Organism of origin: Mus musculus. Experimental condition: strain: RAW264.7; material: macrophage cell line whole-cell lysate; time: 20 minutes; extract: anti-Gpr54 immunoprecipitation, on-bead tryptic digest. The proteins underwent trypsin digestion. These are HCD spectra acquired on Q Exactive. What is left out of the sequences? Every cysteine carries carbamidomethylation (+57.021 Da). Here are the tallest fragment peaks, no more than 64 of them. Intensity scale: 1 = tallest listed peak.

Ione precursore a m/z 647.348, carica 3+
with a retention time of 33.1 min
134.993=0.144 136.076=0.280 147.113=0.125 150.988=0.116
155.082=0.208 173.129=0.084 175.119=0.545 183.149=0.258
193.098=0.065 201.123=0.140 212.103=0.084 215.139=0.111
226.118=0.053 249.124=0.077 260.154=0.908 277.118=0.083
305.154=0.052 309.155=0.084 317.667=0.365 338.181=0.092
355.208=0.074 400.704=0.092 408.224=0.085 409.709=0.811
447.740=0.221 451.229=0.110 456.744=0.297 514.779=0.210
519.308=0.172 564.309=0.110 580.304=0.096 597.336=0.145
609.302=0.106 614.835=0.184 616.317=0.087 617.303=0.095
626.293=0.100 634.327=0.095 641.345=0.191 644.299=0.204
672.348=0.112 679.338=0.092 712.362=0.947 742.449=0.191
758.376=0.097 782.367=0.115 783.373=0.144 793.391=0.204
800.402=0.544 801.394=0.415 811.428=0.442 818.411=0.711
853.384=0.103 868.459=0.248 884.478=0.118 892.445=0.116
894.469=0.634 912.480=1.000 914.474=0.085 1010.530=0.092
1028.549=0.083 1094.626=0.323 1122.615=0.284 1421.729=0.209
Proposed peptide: [Formyl]-IGRIEDVTPIPSDSTRR
Confidence: 0.85
Mods: formylation on the N-terminus
Elemental formula: C81H138N26O29
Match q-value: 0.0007
Ion assignments: y1 175.119, y4++ 260.154, y5 634.327, y5++ 317.667, y7 818.411, y7++ 409.709, y9 1028.549, y9++ 514.779, y11++ 614.835, y12++ 672.348, b3 355.208, b5 597.336, b6 712.362, b7 811.428, b8 912.480, b8++ 456.744, b10 1122.615, b13 1421.729, y5-H2O 616.317, y5-NH3 617.303, y5-NH3++ 309.155, y7-H2O 800.402, y7-H2O++ 400.704, y8-NH3 914.474, y9-H2O 1010.530, b3-NH3 338.181, b5-NH3 580.304, b8-H2O 894.469, b8-H2O++ 447.740, a8 884.478, a10 1094.626, prec-H2O+++ 641.345, VT-CO internal 173.129, VT internal 201.123, PSDSTR internal 644.299